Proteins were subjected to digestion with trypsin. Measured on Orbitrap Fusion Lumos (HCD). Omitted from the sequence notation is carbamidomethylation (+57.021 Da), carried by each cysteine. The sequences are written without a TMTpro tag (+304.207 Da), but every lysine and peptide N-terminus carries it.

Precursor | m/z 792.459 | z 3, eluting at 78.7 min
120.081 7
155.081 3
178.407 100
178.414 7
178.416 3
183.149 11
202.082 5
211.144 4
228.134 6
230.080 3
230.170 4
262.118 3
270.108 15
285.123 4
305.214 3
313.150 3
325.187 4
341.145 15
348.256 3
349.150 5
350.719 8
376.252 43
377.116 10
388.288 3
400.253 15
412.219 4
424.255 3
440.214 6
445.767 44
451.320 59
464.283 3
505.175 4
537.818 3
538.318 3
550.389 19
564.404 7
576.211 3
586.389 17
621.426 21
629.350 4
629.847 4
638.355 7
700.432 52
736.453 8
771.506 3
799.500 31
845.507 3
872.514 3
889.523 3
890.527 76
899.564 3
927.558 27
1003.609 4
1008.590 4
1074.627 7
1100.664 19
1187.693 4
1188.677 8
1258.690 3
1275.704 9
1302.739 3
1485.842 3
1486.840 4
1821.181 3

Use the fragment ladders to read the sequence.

The uncharged mass of the precursor at m/z 792.459 (3+) is 2374.355 Da.

y ions, from the C-terminus, starting at water plus a proton (19.018):
y1 451.320: +432.302 = K(+304.21)
y2 550.389: +99.069 = V
y3 621.426: +71.037 = A
y4 736.453: +115.027 = D
y6 890.527: +154.074 = a gap consistent with G + P
y7 1003.609: +113.082 = L/I
y8 1100.664: +97.055 = P
y9 1187.693: +87.029 = S
From the last y ion up to MH+: 1187.67 = a gap of unknown composition

The b series is read from the N-terminus and starts from a proton (1.007):
b1 376.252: +375.245 = A with the terminal +304.21
b3 586.389: +210.137 = a gap consistent with L/I + P
b4 700.432: +114.043 = N
b5 799.500: +99.068 = V
b6 927.558: +128.058 = Q
b7 1074.627: +147.069 = F
b8 1188.677: +114.050 = N
b9 1275.704: +87.027 = S
b11 1485.842: +210.138 = a gap consistent with L/I + P

What the steps support is A[210.137 Da]NVQFNSPL[154.074 Da]DAVK; they leave the rest open. L stands for leucine or isoleucine, which have the same mass.

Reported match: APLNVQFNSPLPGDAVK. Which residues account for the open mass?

- PL: calculated 210.137, observed 210.137
- PG: calculated 154.074, observed 154.074
The peptide's calculated mass is 2374.351 Da.

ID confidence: very high, 99%
Interpreted peaks:
mz,ion
451.320,y_1
550.389,y_2
621.426,y_3
736.453,y_4
890.527,y_6
445.767,y_6²⁺
1003.609,y_7
1100.664,y_8
1187.693,y_9
376.252,b_1
586.389,b_3
700.432,b_4
799.500,b_5
927.558,b_6
1074.627,b_7
1188.677,b_8
1275.704,b_9
1485.842,b_11
872.514,y_6-H2O
348.256,a_1
771.506,a_5
899.564,a_6
155.081,int PG
183.149,int PL-CO
202.082,int NS
211.144,int PL
228.134,int LN
262.118,int FN
270.108,int PGD
325.187,int PLN
341.145,int PGDA
349.150,int FNS
412.219,int NSPL
424.255,int PLNV
440.214,int PGDAV
120.081,F immonium
305.214,whole tag
1486.840,b_11 M+1